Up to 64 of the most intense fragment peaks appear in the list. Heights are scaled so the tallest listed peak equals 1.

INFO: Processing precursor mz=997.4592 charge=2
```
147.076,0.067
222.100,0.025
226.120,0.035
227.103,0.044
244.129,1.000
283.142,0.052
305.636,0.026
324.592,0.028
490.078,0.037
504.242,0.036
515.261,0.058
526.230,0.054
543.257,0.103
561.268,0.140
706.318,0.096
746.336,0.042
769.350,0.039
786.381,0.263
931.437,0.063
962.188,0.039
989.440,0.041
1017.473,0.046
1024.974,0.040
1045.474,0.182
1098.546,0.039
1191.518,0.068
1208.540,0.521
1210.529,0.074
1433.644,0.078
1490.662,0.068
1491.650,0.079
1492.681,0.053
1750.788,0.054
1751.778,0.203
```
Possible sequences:
1) YPQGPYPQGGYPQGPYPQ, probability 0.99
Theoretical neutral mass: 1992.9006 Da | Precursor mass error: +1.6 ppm | Intensity explained: 82% | Backbone bonds with an ion: 9 of 17 | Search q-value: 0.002 | Source protein: Protein lifeguard 1 (GRINA, Q7Z429) | Stretches of unproven order: Y1-P5, P7-Q8, P12-Q13, P15-Y16
Peak labels: y1 147.08 | y2 244.13 | y4 504.24 | y5 561.27 | y7 786.38 | b5 543.26 | b6 706.32 | b8 931.44 | b10 1045.47 | b11 1208.54 | b13 1433.64 | b14 1490.66 | b16 1750.79 | y2-H2O 226.12 | y2-NH3 227.10 | y7-NH3 769.35 | y9-NH3 989.44 | b5-NH3 526.23 | b11-NH3 1191.52 | a5 515.26 | a10 1017.47 | PQG internal 283.14

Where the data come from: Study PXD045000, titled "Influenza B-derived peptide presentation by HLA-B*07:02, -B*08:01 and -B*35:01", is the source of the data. Species: Homo sapiens. Sample conditions: strain: C1R.B*07:02; material: B-lymphoblastoid cells; genotype: transfected with HLA-B*07:02; treatment: uninfected; extract: HLA class I peptides immunopurified with W6/32 antibody; fraction: pool 4. Proteolytic digestion was not part of the sample preparation. For these measurements the instrument was Q Exactive.